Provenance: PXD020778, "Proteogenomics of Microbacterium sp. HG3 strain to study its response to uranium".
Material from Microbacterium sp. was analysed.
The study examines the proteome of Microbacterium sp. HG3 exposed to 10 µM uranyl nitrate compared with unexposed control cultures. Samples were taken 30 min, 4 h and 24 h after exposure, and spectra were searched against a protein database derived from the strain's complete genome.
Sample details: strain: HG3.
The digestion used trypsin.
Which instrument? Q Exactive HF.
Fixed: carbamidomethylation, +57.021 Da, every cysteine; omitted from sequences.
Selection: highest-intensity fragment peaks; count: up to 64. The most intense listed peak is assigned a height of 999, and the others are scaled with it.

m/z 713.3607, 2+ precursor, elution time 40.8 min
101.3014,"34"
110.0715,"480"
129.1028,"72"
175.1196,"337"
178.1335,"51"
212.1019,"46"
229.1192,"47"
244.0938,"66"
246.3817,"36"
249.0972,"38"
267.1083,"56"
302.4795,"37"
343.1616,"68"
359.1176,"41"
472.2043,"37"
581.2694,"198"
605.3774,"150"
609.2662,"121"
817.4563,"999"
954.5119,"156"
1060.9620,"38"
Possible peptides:
1. IDNEHPDFIAVR: 0.99
Elemental formula: C63H96N18O20
Calculated mass: 1424.7048 Da
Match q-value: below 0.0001
Assigned peaks:
101.3014,"34" none
110.0715,"480" Imm-H
129.1028,"72" none
175.1196,"337" y(1)
178.1335,"51" none
212.1019,"46" none
229.1192,"47" b(2)
244.0938,"66" int. NE
246.3817,"36" none
249.0972,"38" int. EH-H2O
267.1083,"56" int. EH
302.4795,"37" none
343.1616,"68" b(3)
359.1176,"41" int. DNE
472.2043,"37" b(4)
581.2694,"198" a(5)
605.3774,"150" y(5)
609.2662,"121" b(5)
817.4563,"999" y(7)
954.5119,"156" y(8)
1060.9620,"38" none